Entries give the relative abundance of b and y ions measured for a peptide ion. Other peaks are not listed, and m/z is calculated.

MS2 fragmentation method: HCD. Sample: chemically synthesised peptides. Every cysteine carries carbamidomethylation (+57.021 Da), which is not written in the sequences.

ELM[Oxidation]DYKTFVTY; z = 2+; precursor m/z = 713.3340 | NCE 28
<peaks>
1. 182.081=524 (y1)
2. 243.134=85 (b2)
3. 283.129=999 (y2)
4. 390.169=47 (b3)
5. 505.196=28 (b4)
6. 522.739=16 (b8^2)
7. 529.266=54 (y4)
8. 572.273=16 (b9^2)
9. 592.271=20 (y9^2)
10. 622.797=42 (b10^2)
11. 648.813=14 (y10^2)
12. 668.260=53 (b5)
13. 758.408=103 (y6)
14. 796.355=15 (b6)
15. 897.402=64 (b7)
16. 921.472=66 (y7)
17. 1036.499=101 (y8)
18. 1044.471=106 (b8)
19. 1143.539=217 (b9)
20. 1183.534=105 (y9)
21. 1244.587=46 (b10)
</peaks>

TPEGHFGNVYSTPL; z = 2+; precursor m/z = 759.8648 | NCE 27
<peaks>
1. 132.102=2 (y1)
2. 199.108=15 (b2)
3. 229.155=999 (y2)
4. 328.150=3 (b3)
5. 330.202=69 (y3)
6. 385.172=1 (b4)
7. 417.234=4 (y4)
8. 420.685=10 (b8^2)
9. 470.220=42 (b9^2)
10. 522.231=12 (b5)
11. 551.751=26 (b10^2)
12. 580.298=5 (y5)
13. 595.267=13 (b11^2)
14. 645.791=5 (b12^2)
15. 669.299=15 (b6)
16. 679.366=1 (y6)
17. 694.318=1 (b13^2)
18. 709.341=2 (y13^2)
19. 726.321=6 (b7)
20. 840.363=19 (b8)
21. 939.432=75 (b9)
22. 1102.495=65 (b10)
23. 1189.527=34 (b11)
24. 1290.575=143 (b12)
</peaks>

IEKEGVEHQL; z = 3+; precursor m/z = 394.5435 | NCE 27
<peaks>
1. 132.102=135 (y1)
2. 243.134=324 (b2)
3. 260.160=157 (y2)
4. 397.219=272 (y3)
5. 461.735=208 (b8^2)
6. 470.248=469 (y8^2)
7. 525.764=999 (b9^2)
8. 526.262=983 (y4)
9. 534.770=681 (y9^2)
10. 625.330=46 (y5)
11. 682.352=470 (y6)
12. 811.394=597 (y7)
13. 922.463=55 (b8)
</peaks>

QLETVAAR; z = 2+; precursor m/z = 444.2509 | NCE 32
<peaks>
1. 175.119=220 (y1)
2. 208.634=19 (y4^2)
3. 242.150=59 (b2)
4. 246.156=115 (y2)
5. 317.193=564 (y3)
6. 371.193=16 (b3)
7. 416.262=374 (y4)
8. 472.240=5 (b4)
9. 517.309=677 (y5)
10. 646.352=999 (y6)
11. 759.436=124 (y7)
</peaks>

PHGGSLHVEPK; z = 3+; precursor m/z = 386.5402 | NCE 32
<peaks>
1. 147.113=219 (y1)
2. 235.119=363 (b2)
3. 244.166=999 (y2)
4. 292.140=19 (b3)
5. 305.171=115 (y5^2)
6. 343.672=251 (b7^2)
7. 349.162=22 (b4)
8. 373.208=47 (y3)
9. 393.206=26 (b8^2)
10. 433.740=35 (y8^2)
11. 436.194=43 (b5)
12. 457.728=113 (b9^2)
13. 472.277=125 (y4)
14. 530.780=84 (y10^2)
15. 549.278=181 (b6)
16. 609.336=96 (y5)
17. 686.337=57 (b7)
18. 923.495=32 (y9)
</peaks>

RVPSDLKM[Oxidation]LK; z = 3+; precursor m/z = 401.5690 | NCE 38
<peaks>
1. 147.113=196 (y1)
2. 177.118=7 (b3^2)
3. 256.177=614 (b2)
4. 260.197=128 (y2)
5. 268.167=11 (y4^2)
6. 324.709=48 (y5^2)
7. 407.232=193 (y3)
8. 440.262=201 (b4)
9. 472.255=7 (b8^2)
10. 535.327=204 (y4)
11. 555.289=999 (b5)
12. 648.411=20 (y5)
13. 668.373=90 (b6)
14. 763.438=6 (y6)
15. 796.468=84 (b7)
16. 850.470=5 (y7)
</peaks>

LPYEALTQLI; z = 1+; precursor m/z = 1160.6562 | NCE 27
<peaks>
1. 211.144=31 (b2)
2. 373.245=43 (y3)
3. 374.207=56 (b3)
4. 474.292=37 (y4)
5. 503.250=174 (b4)
6. 574.287=937 (b5)
7. 658.413=47 (y6)
8. 687.371=652 (b6)
9. 788.419=271 (b7)
10. 916.477=999 (b8)
11. 1029.562=733 (b9)
12. 1047.572=93 (y9)
</peaks>